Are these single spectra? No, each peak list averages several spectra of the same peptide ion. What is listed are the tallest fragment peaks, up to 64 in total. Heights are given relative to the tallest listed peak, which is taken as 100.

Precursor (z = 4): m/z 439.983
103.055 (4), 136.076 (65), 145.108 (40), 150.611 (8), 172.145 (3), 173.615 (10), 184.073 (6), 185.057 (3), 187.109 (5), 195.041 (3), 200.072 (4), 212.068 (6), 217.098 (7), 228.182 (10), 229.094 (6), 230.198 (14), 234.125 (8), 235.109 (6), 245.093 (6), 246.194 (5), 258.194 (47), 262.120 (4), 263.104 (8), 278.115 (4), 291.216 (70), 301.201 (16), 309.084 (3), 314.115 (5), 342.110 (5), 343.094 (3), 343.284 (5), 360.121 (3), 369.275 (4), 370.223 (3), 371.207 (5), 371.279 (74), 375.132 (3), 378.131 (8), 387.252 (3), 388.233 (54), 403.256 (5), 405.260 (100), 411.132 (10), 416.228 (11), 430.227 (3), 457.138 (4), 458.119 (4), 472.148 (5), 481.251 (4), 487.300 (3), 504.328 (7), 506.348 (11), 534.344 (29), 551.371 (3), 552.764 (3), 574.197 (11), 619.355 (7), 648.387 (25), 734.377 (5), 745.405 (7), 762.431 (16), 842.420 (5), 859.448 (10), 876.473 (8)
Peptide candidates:
- [+144.1021]-IIYNNNFDDVNK[+144.1021] (0.99)
Formula: C73[13C]6H121N19[15N]2O24; Share of listed intensity explained: 77%; Protein: Aminopeptidase P (APP, A0A144A2H0); Protein positions: 269-280; Organism: Plasmodium falciparum
Annotation:
- y1, 291.216
- y2, 405.260
- y3, 504.328
- y4, 619.355
- y5, 734.377
- b1, 258.194
- b2, 371.279
- b3, 534.344
- b4, 648.387
- b5, 762.431
- b6, 876.473
- y2-H2O, 387.252
- y2-NH3, 388.233
- y3-NH3, 487.300
- b5-NH3, 745.405
- b6-NH3, 859.448
- a1, 230.198
- a2, 343.284
- a3, 506.348
- int. NN, 229.094
- int. NF-CO, 234.125
- int. FD-CO, 235.109
- int. NF, 262.120
- int. FD, 263.104
- int. YN, 278.115
- int. FDD, 378.131
- Y immonium, 136.076
- cleaved tag, 145.108

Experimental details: Material from Plasmodium falciparum was analysed. Fragmentation by HCD.